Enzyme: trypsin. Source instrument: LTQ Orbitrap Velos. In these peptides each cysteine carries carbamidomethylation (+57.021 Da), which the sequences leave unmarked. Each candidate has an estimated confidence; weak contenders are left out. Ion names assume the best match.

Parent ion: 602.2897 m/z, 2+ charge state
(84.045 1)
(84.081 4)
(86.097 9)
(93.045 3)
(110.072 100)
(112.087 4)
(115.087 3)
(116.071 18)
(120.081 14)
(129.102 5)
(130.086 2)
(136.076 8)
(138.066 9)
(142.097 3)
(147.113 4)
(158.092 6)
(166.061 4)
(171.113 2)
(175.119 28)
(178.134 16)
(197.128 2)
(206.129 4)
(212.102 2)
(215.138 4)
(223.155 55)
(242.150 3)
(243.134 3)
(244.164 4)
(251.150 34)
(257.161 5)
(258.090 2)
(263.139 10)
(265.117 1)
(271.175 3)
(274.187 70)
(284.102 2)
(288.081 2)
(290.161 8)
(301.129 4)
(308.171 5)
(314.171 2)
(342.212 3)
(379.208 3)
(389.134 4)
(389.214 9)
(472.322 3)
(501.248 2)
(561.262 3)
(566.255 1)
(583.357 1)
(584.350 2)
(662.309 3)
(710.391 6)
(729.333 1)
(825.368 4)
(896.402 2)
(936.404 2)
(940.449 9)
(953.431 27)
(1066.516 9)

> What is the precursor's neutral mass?
(m/z − 1.00728) × 2 = 1202.565 Da.

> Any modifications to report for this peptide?
No.

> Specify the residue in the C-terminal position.
Arginine, symbol R.

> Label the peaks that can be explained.
mz,ion
86.097,immonium L/I
110.072,immonium H
112.087,immonium R-17
136.076,immonium Y
158.092,y1-17
171.113,internal LG
175.119,y1
223.155,a2
242.150,internal LGA
251.150,b2
257.161,y2-17
265.117,internal YT
274.187,y2
288.081,internal GDD
290.161,b3-18
308.171,b3
379.208,b4
389.214,y3
561.262,y5
662.309,y6
825.368,y7
896.402,y8
936.404,y9-17
953.431,y9
1066.516,y10

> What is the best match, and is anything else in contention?
HLGAYTGDDVR
Chance of being right: 99%

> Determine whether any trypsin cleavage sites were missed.
No site was missed.

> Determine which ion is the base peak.
Assignment for m/z 110.072: immonium H, i.e. the immonium ion of histidine.